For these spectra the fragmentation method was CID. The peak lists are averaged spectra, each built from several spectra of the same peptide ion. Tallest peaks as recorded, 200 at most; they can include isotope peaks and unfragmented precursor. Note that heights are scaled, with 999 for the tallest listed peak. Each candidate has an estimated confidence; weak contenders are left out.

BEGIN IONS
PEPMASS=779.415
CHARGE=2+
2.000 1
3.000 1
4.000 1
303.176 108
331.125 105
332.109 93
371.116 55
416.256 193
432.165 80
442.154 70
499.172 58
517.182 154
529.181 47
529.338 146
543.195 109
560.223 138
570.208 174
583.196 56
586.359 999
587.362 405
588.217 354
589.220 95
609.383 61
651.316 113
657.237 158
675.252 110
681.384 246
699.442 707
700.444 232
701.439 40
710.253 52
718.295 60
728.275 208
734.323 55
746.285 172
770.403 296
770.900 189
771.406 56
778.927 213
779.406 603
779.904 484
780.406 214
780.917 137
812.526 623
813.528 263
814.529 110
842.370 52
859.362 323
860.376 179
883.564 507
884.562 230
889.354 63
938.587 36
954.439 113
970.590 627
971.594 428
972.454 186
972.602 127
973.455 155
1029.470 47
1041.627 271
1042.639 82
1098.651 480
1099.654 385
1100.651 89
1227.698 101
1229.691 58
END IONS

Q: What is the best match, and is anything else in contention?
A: GASDEGASALLGLLQR
Certainty: 99%
Also possible: n/a

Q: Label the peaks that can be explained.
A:
mz,ion
303.18,y2
331.13,b4
332.11,int SDE
416.26,y3
442.15,b5-H2O
499.17,b6-H2O
517.18,b6
529.34,y4
560.22,a7
570.21,b7-H2O
586.36,y5
587.36,y5 isotope
588.22,b7
589.22,b7 isotope
657.24,b8-H2O
675.25,b8
699.44,y6
700.44,y6 isotope
701.44,y6 2nd isotope
718.30,a9
728.28,b9-H2O
746.29,b9
770.40,precursor-H2O^2+
770.90,precursor-H2O^2+ isotope
771.41,precursor-H2O^2+ 2nd isotope
779.41,precursor^2+
779.90,precursor^2+ isotope
780.41,precursor^2+ 2nd isotope
780.92,precursor^2+ 3rd isotope
812.53,y7
813.53,y7 isotope
814.53,y7 2nd isotope
859.36,b10
860.38,b10 isotope
883.56,y8
884.56,y8 isotope
954.44,b11-H2O
970.59,y9
971.59,y9 isotope
972.45,b11
972.60,y9 2nd isotope
973.46,b11 isotope
1029.47,b12
1041.63,y10
1042.64,y10 isotope
1098.65,y11
1099.65,y11 isotope
1100.65,y11 2nd isotope
1227.70,y12